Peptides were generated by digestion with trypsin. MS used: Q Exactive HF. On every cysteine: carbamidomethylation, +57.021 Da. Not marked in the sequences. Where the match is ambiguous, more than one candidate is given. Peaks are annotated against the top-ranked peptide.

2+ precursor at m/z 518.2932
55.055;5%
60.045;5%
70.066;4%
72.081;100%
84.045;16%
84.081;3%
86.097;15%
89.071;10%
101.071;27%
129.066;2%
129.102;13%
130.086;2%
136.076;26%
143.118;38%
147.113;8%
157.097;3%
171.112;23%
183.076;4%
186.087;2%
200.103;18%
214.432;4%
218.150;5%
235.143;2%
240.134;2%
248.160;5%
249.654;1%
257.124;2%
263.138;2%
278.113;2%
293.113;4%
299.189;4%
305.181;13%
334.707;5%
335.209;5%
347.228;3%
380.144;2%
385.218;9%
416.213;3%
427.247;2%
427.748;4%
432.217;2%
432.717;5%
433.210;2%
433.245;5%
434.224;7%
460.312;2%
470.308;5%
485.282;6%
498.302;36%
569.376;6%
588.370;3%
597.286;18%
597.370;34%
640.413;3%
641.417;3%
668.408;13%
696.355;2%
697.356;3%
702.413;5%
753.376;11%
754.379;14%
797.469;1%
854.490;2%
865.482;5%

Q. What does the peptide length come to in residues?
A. 9 residues.

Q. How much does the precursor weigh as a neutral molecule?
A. Result 1034.572 Da; calc: (m/z − 1.00728) × 2.

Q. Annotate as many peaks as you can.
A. 147.113 = y1; 248.160 = y2; 347.228 = y3; 460.312 = y4; 588.370 = y5; 702.413 = y6; 865.482 = y7; 433.245 = y7^2+; 171.112 = b2; 129.102 = y1-H2O; 130.086 = y1-NH3; 143.118 = a2; 235.143 = VY-CO internal; 263.138 = VY internal; 278.113 = YN internal; 72.081 = imm(V); 84.045 = imm(Q-NH3); 84.081 = imm(K-NH3); 86.097 = imm(L/I); 101.071 = imm(Q); 136.076 = imm(Y)

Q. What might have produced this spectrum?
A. AVYNQLVTK
Estimated confidence: 99%

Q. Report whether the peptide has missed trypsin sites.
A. It has none.

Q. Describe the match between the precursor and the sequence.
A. Calculated m/z: 518.2953; error: -4.0 ppm.

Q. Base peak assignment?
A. The ion at m/z 72.081 is imm(V), corresponding to the immonium ion of valine.